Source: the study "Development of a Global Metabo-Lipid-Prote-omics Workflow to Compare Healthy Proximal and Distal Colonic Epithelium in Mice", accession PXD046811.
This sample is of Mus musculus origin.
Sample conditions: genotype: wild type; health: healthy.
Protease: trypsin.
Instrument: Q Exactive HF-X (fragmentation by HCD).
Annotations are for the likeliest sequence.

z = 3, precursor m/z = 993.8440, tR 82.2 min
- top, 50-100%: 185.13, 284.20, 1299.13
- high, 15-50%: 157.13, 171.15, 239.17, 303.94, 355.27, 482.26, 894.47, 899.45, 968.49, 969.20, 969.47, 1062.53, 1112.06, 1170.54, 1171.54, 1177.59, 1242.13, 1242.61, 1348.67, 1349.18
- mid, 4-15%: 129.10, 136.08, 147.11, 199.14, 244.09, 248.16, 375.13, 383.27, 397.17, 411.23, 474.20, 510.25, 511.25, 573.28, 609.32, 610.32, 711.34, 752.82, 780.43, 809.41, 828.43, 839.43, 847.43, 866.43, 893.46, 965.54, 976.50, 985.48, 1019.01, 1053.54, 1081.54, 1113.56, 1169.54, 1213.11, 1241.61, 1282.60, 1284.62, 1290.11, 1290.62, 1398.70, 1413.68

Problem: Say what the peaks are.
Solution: y1 +K (147.11), y2 +T (248.16), y3 +Y (411.23), y4 +A (482.26), y6 +ND (711.34), y7 +K (839.43), y9 +IE (1081.54), y17^2 (968.49), y18^2 +T (1019.01), y19^2 +S (1062.53), y20^2 +V (1112.06), y21^2 +M (1177.59), y22^2 +A (1213.11), y23^2 +G (1241.61), y24^2 +N[Deamidated] (1299.13), y25^2 +V (1348.67), y25^3 (899.45), b2 +LA (185.13), b3 +V (284.20), b4 +V (383.27), b18^2 (893.46), y1-H2O (129.10), y19-H2O^2 (1053.54), y24-H2O^2 (1290.11), y24-NH3^2 (1290.62), b7-NH3 (609.32), a2 (157.13), a4 (355.27), VV-CO internal (171.15), VV internal (199.14), N[Deamidated]GA internal (244.09), N[Deamidated]GAM internal (375.13), imm Y (136.08), y25^2+i (1349.18)

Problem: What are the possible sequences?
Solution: LAVVN[Deamidated]GAMVSTPHYSSGLLIEKNDAYTK (almost certain, 98%)